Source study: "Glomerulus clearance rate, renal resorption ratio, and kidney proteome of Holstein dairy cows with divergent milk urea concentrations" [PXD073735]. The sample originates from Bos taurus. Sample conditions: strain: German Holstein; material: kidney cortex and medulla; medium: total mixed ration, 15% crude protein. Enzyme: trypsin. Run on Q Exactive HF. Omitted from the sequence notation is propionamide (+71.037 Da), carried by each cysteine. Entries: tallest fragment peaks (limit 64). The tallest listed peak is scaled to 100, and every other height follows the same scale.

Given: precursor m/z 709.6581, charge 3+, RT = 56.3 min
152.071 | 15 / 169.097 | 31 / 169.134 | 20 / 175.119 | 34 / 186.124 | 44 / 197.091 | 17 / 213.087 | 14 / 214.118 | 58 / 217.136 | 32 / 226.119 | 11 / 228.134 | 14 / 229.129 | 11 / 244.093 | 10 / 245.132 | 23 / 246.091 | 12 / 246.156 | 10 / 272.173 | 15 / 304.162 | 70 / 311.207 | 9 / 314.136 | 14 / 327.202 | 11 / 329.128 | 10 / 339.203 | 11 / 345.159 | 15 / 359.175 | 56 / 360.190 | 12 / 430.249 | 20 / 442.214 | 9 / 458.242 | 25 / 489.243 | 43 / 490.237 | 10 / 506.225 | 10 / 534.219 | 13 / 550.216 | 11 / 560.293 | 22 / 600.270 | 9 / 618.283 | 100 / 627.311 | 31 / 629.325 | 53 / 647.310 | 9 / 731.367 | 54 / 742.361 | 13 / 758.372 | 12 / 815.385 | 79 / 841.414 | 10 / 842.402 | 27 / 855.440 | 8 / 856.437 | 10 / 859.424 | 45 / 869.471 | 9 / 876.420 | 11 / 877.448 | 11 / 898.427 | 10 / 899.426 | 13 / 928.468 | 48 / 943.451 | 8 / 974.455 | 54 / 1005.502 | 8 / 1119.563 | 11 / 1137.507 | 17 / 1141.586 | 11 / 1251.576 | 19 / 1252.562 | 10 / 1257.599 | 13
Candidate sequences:
#1 VNP(+15.99)DTGYINYDQLEENAR	0.65
#2 none of these	0.35
Precursor neutral mass: 2125.952 Da
Fragment ions:
y5	618.283
b2	214.118
y8	974.455
y6	731.367
y7	859.424
a2	186.124
y4	489.243
y1	175.119
y7-NH3	842.402
y10	1251.576
b2-NH3	197.091
y9	1137.507
b8	876.420
y2-NH3	229.129
int. P(+15.99)DTGY	550.216
y7-H2O	841.414
int. INYD	506.225
y2	246.156
b6	600.270